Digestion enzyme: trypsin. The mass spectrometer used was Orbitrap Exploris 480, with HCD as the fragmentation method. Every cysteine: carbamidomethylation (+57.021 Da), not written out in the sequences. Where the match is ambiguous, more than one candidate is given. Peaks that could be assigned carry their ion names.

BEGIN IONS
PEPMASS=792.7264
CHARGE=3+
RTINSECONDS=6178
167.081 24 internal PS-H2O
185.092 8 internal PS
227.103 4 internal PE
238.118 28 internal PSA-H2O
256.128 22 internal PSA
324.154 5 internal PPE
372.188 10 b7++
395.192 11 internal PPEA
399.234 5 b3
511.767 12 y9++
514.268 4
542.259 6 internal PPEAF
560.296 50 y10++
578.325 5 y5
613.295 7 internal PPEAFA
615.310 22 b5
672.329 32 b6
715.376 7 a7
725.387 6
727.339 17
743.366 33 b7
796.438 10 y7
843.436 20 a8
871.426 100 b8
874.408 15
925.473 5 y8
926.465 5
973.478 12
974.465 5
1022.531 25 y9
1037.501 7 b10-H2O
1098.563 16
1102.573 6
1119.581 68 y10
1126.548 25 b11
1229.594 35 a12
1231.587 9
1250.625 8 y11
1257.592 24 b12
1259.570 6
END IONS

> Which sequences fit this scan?
RLETDGAQPSAMPPEAFANFVK
Confidence: 99%
Not ruled out: -

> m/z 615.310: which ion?
The peak at m/z 615.310 is b5: the first 5 residues (RLETD), charge 1+.